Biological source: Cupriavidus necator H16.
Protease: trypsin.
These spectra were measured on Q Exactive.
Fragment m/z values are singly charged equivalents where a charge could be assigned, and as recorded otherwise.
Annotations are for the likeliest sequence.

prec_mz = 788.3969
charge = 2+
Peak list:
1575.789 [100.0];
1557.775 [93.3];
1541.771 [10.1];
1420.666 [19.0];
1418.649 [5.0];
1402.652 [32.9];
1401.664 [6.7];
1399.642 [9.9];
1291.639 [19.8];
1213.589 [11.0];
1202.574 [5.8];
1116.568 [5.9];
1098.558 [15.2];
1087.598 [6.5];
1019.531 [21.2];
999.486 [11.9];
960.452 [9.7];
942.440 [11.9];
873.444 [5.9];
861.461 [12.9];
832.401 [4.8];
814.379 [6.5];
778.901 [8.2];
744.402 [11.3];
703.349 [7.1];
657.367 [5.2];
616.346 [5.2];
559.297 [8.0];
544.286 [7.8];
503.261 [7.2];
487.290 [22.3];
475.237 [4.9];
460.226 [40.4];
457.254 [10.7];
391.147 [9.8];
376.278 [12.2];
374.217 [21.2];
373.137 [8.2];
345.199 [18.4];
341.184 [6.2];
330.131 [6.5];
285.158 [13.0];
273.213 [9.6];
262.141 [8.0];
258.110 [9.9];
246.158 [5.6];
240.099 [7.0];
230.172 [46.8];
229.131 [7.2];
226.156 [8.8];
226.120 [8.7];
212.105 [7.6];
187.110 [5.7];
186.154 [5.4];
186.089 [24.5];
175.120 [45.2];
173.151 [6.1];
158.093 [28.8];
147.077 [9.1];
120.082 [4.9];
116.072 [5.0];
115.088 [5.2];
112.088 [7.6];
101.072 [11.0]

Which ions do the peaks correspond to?
y1 = 175.120, y2 = 246.158, y4 = 457.254, y5 = 544.286, y6 = 657.367, y8 = 861.461, y10 = 1019.531, y13 = 1291.639, b2 = 186.089, b3 = 285.158, y2-17 = 229.131, a2 = 158.093, parent = 1575.789, R-17 immonium = 112.088, F immonium = 120.082

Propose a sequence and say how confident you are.
NAVSNAGTGFISPNAR, probability 0.99

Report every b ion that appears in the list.
b2 and b3.

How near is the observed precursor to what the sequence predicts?
Calculation gives m/z 788.3973, hence an error of -0.6 ppm.

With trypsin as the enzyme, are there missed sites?
Count: 0.

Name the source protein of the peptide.
Pilus assembly protein PilY (pilY1, Q0KEK2), residues 407 to 422.